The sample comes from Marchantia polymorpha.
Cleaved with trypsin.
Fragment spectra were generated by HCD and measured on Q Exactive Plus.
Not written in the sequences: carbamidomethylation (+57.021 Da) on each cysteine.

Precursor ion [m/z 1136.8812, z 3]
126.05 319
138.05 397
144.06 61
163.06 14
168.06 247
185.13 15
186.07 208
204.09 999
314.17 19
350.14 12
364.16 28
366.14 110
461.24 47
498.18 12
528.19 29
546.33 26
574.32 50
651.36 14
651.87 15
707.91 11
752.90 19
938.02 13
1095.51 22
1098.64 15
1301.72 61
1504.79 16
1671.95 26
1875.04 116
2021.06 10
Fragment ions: 138.05 = oxonium HexNAc fragment | 144.06 = oxonium HexNAc fragment | 168.06 = oxonium HexNAc-2H2O | 185.13 = b2 | 186.07 = oxonium HexNAc-H2O | 204.09 = oxonium HexNAc | 314.17 = b3 | 366.14 = oxonium HexHexNAc | 461.24 = b4 | 528.19 = oxonium Hex2HexNAc | 546.33 = a5 | 574.32 = b5 | 938.02 = Y1^2+ | 1098.64 = y11 | 1671.95 = Y0 | 1875.04 = Y1
Proposed sequence: ALEFLPGANLTATLLK carrying about 1737 Da of N-glycan of unsettled composition (90%)